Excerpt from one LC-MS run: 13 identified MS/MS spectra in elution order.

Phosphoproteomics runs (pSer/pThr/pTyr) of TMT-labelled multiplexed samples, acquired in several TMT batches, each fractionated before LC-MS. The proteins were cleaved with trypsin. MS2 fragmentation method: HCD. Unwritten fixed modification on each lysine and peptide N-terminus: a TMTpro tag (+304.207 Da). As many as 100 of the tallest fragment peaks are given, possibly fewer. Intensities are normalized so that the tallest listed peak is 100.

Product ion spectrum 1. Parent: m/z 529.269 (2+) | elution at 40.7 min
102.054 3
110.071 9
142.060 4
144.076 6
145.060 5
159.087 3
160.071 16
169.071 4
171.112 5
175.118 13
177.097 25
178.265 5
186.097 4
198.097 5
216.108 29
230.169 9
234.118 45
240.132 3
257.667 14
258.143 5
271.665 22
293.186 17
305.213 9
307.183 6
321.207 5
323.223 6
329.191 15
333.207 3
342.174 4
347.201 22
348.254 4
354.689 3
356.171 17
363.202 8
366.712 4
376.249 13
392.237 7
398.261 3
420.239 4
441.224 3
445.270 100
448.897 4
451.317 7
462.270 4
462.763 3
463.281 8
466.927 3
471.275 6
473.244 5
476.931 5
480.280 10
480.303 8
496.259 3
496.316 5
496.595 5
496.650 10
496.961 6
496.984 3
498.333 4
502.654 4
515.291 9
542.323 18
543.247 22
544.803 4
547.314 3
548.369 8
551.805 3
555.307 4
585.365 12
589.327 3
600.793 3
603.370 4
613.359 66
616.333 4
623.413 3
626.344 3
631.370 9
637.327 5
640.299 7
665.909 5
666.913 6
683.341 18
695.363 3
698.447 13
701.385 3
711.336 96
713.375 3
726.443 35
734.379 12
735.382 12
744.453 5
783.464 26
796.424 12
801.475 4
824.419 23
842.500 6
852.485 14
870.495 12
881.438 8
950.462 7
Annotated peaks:
445.270,b2-H3PO4
711.336,b4
613.359,b4-H3PO4
543.247,b2
347.201,y3
683.341,a4
542.323,b3-H3PO4
329.191,y3-H2O
376.249,b1
175.118,y1
480.280,precursor-H3PO4++
305.213,tag ion
515.291,y5
640.299,b3
348.254,a1
240.132,internal PAA
Candidate: AS(ph)PAATR - fairly high
PTMs: phosphorylation on S2; Chemical formula: C35[13C]7H74N11[15N]2O16P; Bonds covered: 5 of 6

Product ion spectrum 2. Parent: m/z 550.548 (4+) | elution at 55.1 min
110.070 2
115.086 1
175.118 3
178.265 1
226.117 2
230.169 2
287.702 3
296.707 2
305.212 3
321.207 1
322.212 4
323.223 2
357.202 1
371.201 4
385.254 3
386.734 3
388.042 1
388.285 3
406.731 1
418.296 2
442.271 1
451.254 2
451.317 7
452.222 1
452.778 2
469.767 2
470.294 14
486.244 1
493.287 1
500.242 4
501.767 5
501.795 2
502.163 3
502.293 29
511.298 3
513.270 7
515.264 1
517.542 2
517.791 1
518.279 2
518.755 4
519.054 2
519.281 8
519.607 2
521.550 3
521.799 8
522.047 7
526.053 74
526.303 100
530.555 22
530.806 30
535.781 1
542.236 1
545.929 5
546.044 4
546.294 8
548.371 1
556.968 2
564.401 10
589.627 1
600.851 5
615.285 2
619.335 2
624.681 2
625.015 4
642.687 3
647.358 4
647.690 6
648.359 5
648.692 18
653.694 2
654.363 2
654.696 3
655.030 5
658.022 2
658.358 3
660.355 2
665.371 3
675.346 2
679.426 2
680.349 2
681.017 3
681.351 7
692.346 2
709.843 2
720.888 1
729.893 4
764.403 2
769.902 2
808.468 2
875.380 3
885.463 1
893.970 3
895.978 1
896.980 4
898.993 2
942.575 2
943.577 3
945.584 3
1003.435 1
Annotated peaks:
526.303,precursor-H3PO4++++ iso1
526.053,precursor-H3PO4++++
564.401,y2
546.294,precursor-NH3++++
451.317,y1
545.929,b10+++
600.851,y7++
546.044,precursor-H2O++++
729.893,y9++
500.242,b5++
322.212,b3-H3PO4++
371.201,b3++
665.371,y8++
305.212,tag ion
287.702,b2++
386.734,b4-H3PO4++
764.403,y10-H3PO4++
451.254,b5-H3PO4++
418.296,b1
808.468,y4
110.070,immonium H
679.426,y3
720.888,y9-H2O++
Candidate: IRS(ph)EEVHREDLK - fairly high
PTMs: phosphorylation on S3; Chemical formula: C79[13C]14H158N23[15N]4O31P; Bonds covered: 9 of 11

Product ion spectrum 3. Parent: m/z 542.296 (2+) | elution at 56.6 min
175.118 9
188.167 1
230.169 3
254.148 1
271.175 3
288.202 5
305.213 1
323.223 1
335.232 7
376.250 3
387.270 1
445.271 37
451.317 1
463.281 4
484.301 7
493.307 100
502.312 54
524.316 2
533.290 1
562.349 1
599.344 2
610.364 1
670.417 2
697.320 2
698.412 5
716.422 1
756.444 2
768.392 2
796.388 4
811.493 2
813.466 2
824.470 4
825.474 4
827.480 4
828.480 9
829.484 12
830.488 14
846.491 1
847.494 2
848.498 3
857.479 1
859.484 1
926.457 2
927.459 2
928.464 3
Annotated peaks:
493.307,precursor-H3PO4++
445.271,b2-H3PO4
175.118,y1
698.412,b5-H3PO4
288.202,y2
796.388,b5
271.175,y5++
376.250,b1
599.344,b4-H3PO4
524.316,y5-NH3
811.493,b6-H3PO4
697.320,b4
768.392,a5
305.213,tag ion
387.270,y3
533.290,precursor-H2O++
610.364,y6-H3PO4
254.148,internal PGV
Candidate: AS(ph)PGVIR - fairly high
PTMs: phosphorylation on S2; Chemical formula: C38[13C]7H80N11[15N]2O15P; Bonds covered: 5 of 6

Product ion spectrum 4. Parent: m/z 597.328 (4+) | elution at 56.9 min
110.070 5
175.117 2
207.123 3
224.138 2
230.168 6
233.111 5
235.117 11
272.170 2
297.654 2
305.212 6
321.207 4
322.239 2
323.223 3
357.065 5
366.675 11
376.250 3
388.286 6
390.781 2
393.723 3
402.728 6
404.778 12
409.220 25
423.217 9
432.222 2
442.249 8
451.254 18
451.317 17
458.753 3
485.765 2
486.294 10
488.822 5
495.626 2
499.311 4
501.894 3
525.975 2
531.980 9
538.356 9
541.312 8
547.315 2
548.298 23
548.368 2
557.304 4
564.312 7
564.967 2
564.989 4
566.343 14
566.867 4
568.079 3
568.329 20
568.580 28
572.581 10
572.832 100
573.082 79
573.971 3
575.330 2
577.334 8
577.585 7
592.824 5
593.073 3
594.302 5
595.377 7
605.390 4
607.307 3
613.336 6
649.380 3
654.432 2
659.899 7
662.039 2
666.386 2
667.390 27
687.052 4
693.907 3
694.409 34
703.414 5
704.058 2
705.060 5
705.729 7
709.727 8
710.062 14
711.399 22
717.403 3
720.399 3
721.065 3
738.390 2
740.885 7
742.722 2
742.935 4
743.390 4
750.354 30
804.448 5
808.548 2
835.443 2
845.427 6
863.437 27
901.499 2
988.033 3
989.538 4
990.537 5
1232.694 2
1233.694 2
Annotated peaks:
572.832,precursor-H3PO4++++
573.082,precursor-H3PO4++++ iso1
694.409,b9-H3PO4++
667.390,y3
451.254,y5++
451.317,y1
566.343,y2
404.778,b2++
538.356,b5++
442.249,y5-H2O++
659.899,b8++
595.377,b7++
740.885,y12-H3PO4++
402.728,y4++
305.212,tag ion
804.448,y4
110.070,immonium H
592.824,precursor-H2O++++
488.822,b4++
742.935,b10-H3PO4++
566.867,b6++
743.390,b9++
393.723,y4-H2O++
593.073,precursor-NH3++++
573.971,b11+++
376.250,b1
607.307,y9-H3PO4++
649.380,y3-H2O
901.499,y5
808.548,b2
485.765,y6-H3PO4++
Candidate: AKPAVGGES(ph)PHTDK - high
PTMs: phosphorylation on S9; Chemical formula: C83[13C]21H172N21[15N]6O33P; Bonds covered: 12 of 13

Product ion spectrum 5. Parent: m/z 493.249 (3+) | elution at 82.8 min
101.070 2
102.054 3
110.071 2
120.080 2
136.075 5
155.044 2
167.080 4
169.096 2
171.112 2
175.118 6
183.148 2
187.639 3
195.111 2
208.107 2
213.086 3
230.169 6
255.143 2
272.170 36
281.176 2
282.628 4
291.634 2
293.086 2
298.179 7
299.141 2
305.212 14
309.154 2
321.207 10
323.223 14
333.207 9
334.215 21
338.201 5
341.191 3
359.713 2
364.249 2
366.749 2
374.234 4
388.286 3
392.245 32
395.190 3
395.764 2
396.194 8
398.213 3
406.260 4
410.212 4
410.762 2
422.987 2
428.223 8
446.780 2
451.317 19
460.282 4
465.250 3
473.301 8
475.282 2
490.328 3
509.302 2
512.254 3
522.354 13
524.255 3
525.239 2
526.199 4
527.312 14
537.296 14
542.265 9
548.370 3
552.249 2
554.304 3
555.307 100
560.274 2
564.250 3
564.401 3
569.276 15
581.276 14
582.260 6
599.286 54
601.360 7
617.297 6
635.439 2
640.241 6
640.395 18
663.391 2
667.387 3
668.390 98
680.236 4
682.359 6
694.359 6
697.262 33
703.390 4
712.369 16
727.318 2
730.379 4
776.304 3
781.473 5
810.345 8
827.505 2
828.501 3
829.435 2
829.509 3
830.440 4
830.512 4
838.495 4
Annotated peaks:
555.307,b2
668.390,b3
599.286,y6-H3PO4
272.170,y2
697.262,y6
392.245,b1
640.395,a3
712.369,y7-H3PO4
527.312,a2
305.212,tag ion
537.296,b2-H2O
542.265,y5-H3PO4
810.345,y7
428.223,y4-H3PO4
175.118,y1
640.241,y5
781.473,b4
136.075,immonium Y
680.236,y6-NH3
838.495,b5
526.199,y4
341.191,y3-H3PO4
171.112,internal LG
364.249,a1
255.143,y2-NH3
Candidate: SYLLGNSS(ph)PR - fairly high; else SYLLGNS(ph)SPR - very low
PTMs: phosphorylation on S8; Chemical formula: C55[13C]7H102N15[15N]2O22P; Bonds covered: 8 of 9

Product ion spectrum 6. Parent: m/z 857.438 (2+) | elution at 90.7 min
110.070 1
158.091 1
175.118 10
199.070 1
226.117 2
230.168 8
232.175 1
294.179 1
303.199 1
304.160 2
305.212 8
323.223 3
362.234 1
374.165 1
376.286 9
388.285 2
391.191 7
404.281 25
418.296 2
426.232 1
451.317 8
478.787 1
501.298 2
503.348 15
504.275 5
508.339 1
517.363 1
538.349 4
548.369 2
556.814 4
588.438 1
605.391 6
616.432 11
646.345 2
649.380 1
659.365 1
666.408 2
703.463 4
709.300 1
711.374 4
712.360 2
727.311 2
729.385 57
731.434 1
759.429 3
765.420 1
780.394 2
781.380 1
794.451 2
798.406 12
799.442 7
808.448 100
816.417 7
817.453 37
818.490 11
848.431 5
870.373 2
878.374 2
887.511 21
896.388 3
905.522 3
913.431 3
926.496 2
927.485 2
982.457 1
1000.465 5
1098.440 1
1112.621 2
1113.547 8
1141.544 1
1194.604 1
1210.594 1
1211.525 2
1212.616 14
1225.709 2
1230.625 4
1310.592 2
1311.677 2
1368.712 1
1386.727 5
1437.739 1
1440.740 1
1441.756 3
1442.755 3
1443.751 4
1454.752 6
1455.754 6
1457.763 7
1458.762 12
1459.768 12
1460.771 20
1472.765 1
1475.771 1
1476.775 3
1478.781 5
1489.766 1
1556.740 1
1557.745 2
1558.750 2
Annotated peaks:
808.448,precursor-H3PO4++
729.385,y6
404.281,b1
887.511,b6-H3PO4
503.348,b2
1212.616,y11-H3PO4
798.406,y7-H3PO4
818.490,b5
616.432,b3
175.118,y1
376.286,a1
1113.547,y10-H3PO4
305.212,tag ion
391.191,y3
504.275,y4
848.431,precursor-H2O++
1000.465,y9-H3PO4
703.463,b4
711.374,y6-H2O
896.388,y7
913.431,y8-H3PO4
1310.592,y11
1112.621,b8-H3PO4
226.117,internal PQ
712.360,y6-NH3
878.374,y7-H2O
1225.709,b9-H3PO4
1211.525,y10
304.160,y2
374.165,y3-NH3
1098.440,y9
588.438,a3
426.232,internal PQLS
158.091,y1-NH3
1210.594,b8
Candidate: VVLSDS(ph)PQLSER - high
PTMs: phosphorylation on S6; Chemical formula: C64[13C]7H122N17[15N]2O27P; Bonds covered: 10 of 11

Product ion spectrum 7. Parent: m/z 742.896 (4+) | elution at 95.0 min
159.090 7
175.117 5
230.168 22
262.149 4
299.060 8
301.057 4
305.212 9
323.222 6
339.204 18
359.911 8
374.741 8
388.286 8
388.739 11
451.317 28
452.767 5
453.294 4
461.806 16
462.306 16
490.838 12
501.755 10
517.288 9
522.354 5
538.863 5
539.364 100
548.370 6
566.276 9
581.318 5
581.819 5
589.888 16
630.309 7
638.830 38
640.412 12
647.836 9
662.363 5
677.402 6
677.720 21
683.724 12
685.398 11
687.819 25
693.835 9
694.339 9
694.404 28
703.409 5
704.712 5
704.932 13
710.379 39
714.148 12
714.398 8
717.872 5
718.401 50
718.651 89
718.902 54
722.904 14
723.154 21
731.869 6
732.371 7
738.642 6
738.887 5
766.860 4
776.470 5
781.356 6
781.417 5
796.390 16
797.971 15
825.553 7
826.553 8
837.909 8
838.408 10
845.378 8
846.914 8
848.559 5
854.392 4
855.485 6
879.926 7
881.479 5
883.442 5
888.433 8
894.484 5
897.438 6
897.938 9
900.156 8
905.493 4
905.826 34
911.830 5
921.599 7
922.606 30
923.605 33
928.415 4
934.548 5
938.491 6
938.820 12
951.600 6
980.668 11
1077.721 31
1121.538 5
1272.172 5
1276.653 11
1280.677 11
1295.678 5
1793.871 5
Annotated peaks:
539.364,y4++
718.651,precursor-H3PO4++++ iso1
718.902,precursor-H3PO4++++ iso2
718.401,precursor-H3PO4++++
638.830,b8-H3PO4++
1077.721,y4
451.317,y1
687.819,b8++
339.204,b3-H3PO4++
796.390,b10-H3PO4++
589.888,y5++
797.971,y8++
704.932,y7++
640.412,y6++
490.838,y3++
1276.653,b8-H3PO4
980.668,y3
388.739,b4-H3PO4++
501.755,b5++
897.938,b12-H3PO4++ iso1
305.212,tag ion
517.288,b6-H3PO4++
566.276,b6++
845.378,b10++
359.911,y4+++
846.914,b11-H3PO4++
159.090,immonium W
732.371,b9-H3PO4++ iso1
630.309,b7++
897.438,b12-H3PO4++
738.642,precursor-NH3++++
731.869,b9-H3PO4++
855.485,y9++
677.402,b3-H3PO4
452.767,b5-H3PO4++
738.887,precursor-NH3++++ iso1
1793.871,b12-H3PO4
581.819,b7-H3PO4++ iso1
776.470,b4-H3PO4
581.318,b7-H3PO4++
Candidate: RFS(ph)VQEQDWETTPPKK - high
PTMs: phosphorylation on S3; Chemical formula: C112[13C]21H210N27[15N]6O40P; Bonds covered: 10 of 15

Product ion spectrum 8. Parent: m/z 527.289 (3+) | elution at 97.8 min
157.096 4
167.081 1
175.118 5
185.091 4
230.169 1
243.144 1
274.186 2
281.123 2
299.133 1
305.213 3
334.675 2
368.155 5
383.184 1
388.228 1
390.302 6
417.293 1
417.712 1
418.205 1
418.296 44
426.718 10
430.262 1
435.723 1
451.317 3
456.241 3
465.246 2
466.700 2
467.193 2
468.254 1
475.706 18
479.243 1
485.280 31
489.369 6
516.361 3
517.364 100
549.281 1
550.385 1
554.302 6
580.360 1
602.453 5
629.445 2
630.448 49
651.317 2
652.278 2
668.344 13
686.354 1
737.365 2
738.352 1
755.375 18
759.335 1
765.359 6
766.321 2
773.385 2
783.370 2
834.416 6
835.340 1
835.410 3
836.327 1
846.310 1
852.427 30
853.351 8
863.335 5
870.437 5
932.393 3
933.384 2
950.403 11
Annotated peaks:
517.364,b2
630.448,b3
418.296,b1
485.280,y4
852.427,y8-H3PO4
755.375,y7-H3PO4
475.706,y8++
668.344,y6-H3PO4
950.403,y8
426.718,y8-H3PO4++
853.351,y7
489.369,a2
554.302,y5-H3PO4
390.302,a1
175.118,y1
602.453,a3
185.091,internal PS
157.096,internal PS-CO
305.213,tag ion
932.393,y8-H2O
467.193,y8-NH3++
766.321,y6
933.384,y8-NH3
274.186,y2
466.700,y8-H2O++
281.123,internal PSN-H2O
334.675,y6-H3PO4++
652.278,y5
468.254,y4-NH3
835.340,y7-H2O
388.228,y3
836.327,y7-NH3
167.081,internal PS-H2O
299.133,internal PSN
243.144,y4++
Candidate: LVLPSNS(ph)PNVR - high
PTMs: phosphorylation on S7; Chemical formula: C60[13C]7H116N17[15N]2O22P; Bonds covered: 10 of 10

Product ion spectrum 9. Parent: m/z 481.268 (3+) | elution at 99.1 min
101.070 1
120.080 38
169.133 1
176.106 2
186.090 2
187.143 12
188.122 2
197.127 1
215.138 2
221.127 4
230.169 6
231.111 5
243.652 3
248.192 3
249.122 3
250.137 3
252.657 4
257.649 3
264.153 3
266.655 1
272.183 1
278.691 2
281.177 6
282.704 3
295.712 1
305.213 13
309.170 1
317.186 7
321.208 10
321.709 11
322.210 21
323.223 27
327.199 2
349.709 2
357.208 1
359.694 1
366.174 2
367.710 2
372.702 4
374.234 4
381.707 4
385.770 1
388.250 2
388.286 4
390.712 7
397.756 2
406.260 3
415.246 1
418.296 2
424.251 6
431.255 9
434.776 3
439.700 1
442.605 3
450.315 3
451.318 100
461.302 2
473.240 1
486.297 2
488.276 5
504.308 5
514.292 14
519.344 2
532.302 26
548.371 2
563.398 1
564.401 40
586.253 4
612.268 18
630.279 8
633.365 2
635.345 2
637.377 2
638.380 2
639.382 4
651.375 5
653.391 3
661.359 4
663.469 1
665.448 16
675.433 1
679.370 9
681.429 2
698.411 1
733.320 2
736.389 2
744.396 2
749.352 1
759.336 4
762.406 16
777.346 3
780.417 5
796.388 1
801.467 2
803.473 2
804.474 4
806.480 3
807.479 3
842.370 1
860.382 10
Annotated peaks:
451.318,y1
564.401,y2
120.080,immonium F
532.302,b3-H3PO4
612.268,b3-H2O
665.448,y3
305.213,tag ion
187.143,internal TL-CO
860.382,b5-H2O
431.255,b2-H3PO4
679.370,b4-H3PO4
630.279,b3
231.111,internal TF-H2O
780.417,b5-H3PO4
759.336,b4-H2O
221.127,internal TF-CO
282.704,y2++
249.122,internal TF
777.346,b4
397.756,y4-H2O++
215.138,internal TL
749.352,a4
197.127,internal TL-H2O
Candidate: S(ph)GTFTLK - high
PTMs: phosphorylation on S1; Chemical formula: C50[13C]14H107N10[15N]4O20P; Bonds covered: 4 of 6

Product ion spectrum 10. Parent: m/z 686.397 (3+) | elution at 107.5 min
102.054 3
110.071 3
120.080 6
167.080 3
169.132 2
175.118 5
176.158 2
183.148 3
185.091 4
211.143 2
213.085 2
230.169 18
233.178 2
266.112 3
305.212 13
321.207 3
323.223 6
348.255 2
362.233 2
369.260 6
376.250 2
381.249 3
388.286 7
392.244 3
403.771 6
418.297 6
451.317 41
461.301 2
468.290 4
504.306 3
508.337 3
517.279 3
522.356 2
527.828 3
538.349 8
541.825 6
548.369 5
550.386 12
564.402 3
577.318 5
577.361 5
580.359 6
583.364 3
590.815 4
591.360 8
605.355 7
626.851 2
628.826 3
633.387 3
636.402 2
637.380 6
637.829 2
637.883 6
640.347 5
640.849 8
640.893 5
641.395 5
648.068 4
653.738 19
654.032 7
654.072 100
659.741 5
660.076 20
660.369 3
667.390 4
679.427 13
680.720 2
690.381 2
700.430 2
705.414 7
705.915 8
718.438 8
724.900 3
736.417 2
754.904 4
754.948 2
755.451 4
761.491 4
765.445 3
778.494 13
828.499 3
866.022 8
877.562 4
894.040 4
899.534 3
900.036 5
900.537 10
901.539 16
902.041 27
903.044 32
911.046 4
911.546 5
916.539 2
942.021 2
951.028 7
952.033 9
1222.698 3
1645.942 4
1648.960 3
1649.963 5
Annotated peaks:
451.317,y1
653.738,precursor-H3PO4+++
679.427,y3
305.212,tag ion
778.494,y4
550.386,y2
705.915,b7-H3PO4++ iso1
640.849,b5++ iso1
591.360,b5-H3PO4++
705.414,b7-H3PO4++
541.825,b4-H3PO4++
369.260,b1++
120.080,immonium F
403.771,b2-H3PO4++
640.347,b5++
641.395,b6-H3PO4++ iso1
640.893,b6-H3PO4++
590.815,b4++
877.562,y5
755.451,b8-H3PO4++ iso1
468.290,b3-H3PO4++
504.306,y6-NH3++
102.054,immonium E
517.279,b3++
1222.698,y8-H3PO4
754.948,b8-H3PO4++
680.720,precursor-NH3+++
Candidate: KS(ph)EFVVEVK - high
PTMs: phosphorylation on S2; Chemical formula: C73[13C]21H157N14[15N]6O27P; Bonds covered: 7 of 8

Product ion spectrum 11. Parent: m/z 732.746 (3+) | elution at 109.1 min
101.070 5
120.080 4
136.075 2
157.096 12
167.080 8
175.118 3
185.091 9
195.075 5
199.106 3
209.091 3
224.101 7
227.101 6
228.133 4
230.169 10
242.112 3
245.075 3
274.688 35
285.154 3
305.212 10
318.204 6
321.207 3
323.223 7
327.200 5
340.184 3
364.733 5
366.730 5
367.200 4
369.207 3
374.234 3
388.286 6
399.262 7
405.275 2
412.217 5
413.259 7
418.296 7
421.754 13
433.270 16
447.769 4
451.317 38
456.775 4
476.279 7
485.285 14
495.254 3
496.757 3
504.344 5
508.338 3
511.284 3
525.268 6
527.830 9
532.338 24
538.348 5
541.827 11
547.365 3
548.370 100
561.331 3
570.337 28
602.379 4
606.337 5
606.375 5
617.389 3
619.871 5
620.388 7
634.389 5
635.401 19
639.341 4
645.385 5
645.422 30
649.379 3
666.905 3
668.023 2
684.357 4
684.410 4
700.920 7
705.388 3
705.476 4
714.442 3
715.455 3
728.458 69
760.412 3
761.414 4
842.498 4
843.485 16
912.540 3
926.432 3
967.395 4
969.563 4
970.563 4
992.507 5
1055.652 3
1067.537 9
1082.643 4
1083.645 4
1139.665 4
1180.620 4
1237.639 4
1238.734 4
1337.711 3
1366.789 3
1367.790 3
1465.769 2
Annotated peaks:
548.370,y2
728.458,b4-H3PO4
451.317,y1
274.688,y2++
645.422,b3
532.338,b2
635.401,y3
433.270,b1
843.485,y5-NH3
421.754,y5-H2O++
157.096,internal GV
305.212,tag ion
185.091,internal PS
1067.537,b7
167.080,internal PS-H2O
224.101,internal PSG-H2O
318.204,y3++
101.070,immonium Q
992.507,b6-H2O
366.730,y4++
412.217,internal VQPS
504.344,a2
327.200,internal GLGV
1083.645,b8-H3PO4 iso1
1139.665,b9-H3PO4
1238.734,b10-H3PO4
1237.639,b9
228.133,internal VQ
842.498,y5-H2O
1180.620,b8
970.563,b7-H3PO4 iso1
1082.643,b8-H3PO4
969.563,b7-H3PO4
1367.790,b11-H3PO4 iso1
714.442,y4-H2O
511.284,internal PSGLGV
242.112,internal PSG
617.389,y3-H2O
285.154,internal GVQ
1366.789,b11-H3PO4
912.540,b6-H3PO4
405.275,a1
Candidate: QVLT(ph)PSGLGVQPSPK - high
PTMs: phosphorylation on T4; Chemical formula: C83[13C]14H165N20[15N]4O30P; Bonds covered: 10 of 14

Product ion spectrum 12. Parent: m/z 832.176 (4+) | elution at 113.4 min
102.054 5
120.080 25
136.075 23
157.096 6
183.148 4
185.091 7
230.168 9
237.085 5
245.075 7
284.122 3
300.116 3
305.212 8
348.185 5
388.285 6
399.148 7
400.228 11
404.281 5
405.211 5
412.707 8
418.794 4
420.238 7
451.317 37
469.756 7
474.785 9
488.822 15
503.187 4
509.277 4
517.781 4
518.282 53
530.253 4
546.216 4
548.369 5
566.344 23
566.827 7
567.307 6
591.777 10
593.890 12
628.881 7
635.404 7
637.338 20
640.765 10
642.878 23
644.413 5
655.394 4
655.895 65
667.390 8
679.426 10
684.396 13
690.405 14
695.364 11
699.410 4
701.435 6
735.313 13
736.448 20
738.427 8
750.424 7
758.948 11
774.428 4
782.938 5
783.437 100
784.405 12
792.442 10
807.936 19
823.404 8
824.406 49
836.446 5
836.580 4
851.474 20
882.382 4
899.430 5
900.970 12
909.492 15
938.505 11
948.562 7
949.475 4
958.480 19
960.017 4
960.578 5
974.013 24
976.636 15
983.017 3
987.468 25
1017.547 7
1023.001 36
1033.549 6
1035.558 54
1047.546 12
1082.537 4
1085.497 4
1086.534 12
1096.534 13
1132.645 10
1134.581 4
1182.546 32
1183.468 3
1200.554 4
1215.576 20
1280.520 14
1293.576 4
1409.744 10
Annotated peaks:
1035.558,y7
518.282,y7++
451.317,y1
1023.001,b13++
120.080,immonium F
974.013,b13-H3PO4++
642.878,b6++
566.344,y2
736.448,y4
851.474,y5
958.480,b12++
807.936,b9++
909.492,b12-H3PO4++
488.822,b4-H3PO4++
976.636,b4-H3PO4
684.396,b7-H2O++
1096.534,b14++
593.890,b6-H3PO4++
900.970,b11++
1047.546,b14-H3PO4++
758.948,b9-H3PO4++
938.505,y6
679.426,y3
305.212,tag ion
1017.547,y7-H2O
469.756,y6++
185.091,internal PS
750.424,b8++
245.075,internal ED
701.435,b8-H3PO4++
157.096,internal PS-CO
404.281,b1
644.413,b7-H3PO4++
836.446,b10++
102.054,immonium E
509.277,y7-H2O++
836.580,b2
949.475,b12-H2O++
418.794,b2++
300.116,internal PSD
Candidate: VKAS(ph)PITNDGEDEFVPSDGLDK - high
PTMs: phosphorylation on S4; Chemical formula: C124[13C]21H233N28[15N]6O51P; Bonds covered: 17 of 21

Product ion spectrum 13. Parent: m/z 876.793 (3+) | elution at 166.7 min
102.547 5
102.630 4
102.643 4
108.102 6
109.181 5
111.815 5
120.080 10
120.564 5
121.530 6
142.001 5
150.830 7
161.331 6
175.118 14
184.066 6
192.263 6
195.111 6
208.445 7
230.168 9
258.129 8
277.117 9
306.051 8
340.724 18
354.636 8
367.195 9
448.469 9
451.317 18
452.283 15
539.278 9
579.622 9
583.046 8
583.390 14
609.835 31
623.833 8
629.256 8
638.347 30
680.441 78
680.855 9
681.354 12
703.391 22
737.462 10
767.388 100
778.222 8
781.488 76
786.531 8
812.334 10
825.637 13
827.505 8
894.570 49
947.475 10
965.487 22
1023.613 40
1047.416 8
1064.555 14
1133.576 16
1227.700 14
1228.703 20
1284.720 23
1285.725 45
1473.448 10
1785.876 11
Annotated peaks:
767.388,b4
680.441,y6
781.488,y7
894.570,y8
1023.613,y9
638.347,b3
1284.720,y12
703.391,b4-CH4SO
1228.703,y11 iso1
340.724,y6++
1133.576,b8-H3PO4
583.390,y5
1227.700,y11
175.118,y1
947.475,b6-H3PO4
120.080,immonium F
539.278,b2
277.117,internal FE
195.111,internal PP
Candidate: M(ox)SVQ(deam)PT(ph)VSLGGFEITPPVVLR - fairly high
PTMs: oxidation on M1, deamidation on Q4 and phosphorylation on T6; Chemical formula: C109[13C]7H192N25[15N]2O37PS; Bonds covered: 11 of 20